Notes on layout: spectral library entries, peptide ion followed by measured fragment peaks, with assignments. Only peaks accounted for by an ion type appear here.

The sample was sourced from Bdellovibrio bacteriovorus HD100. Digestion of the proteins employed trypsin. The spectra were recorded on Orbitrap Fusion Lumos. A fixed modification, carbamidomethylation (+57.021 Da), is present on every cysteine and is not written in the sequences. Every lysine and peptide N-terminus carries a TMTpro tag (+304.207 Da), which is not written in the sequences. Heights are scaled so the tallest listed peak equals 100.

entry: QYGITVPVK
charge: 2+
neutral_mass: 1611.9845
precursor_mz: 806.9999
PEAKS
305.214  6 <tag ion>
405.277  6 <a1>
433.273  26 <b1>
451.319  27 <y1>
550.387  3 <y2>
568.341  5 <a2>
596.336  12 <b2>
647.440  100 <y3>
653.357  16 <b3>
738.446  9 <a4>
746.508  11 <y4>
766.441  22 <b4>
797.993  3 <precursor-H2O 2+>
798.484  2 <precursor-NH3 2+>
839.491  2 <a5>
847.555  10 <y5>
849.478  11 <b5-H2O>
867.488  35 <b5>
938.562  6 <a6>
948.546  22 <b6-H2O>
960.635  2 <y6>
966.557  35 <b6>
1017.664  5 <y7>
1162.677  5 <b8>
1180.726  5 <y8>
//
Chance of being right: 0.99

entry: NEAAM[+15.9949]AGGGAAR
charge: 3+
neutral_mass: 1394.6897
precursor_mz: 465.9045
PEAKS
175.119  69 <y1>
431.233  39 <y5>
488.257  81 <y6>
548.300  85 <b2>
559.294  85 <y7>
619.336  100 <b3>
690.373  83 <b4>
//
Chance of being right: 0.99

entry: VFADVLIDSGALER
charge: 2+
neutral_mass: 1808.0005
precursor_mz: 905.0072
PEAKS
305.213  13 <tag ion>
376.287  21 <a1>
404.282  38 <b1>
551.350  11 <b2>
622.385  7 <b3>
632.335  100 <y6>
737.415  38 <b4>
747.360  9 <y7>
836.485  24 <b5>
860.442  8 <y8>
949.568  24 <b6>
973.529  11 <y9>
1062.646  4 <b7>
1072.597  43 <y10>
1170.598  4 <y11-NH3>
1177.674  10 <b8>
1187.621  11 <y11>
1258.664  16 <y12>
1405.732  38 <y13>
//
Chance of being right: 0.99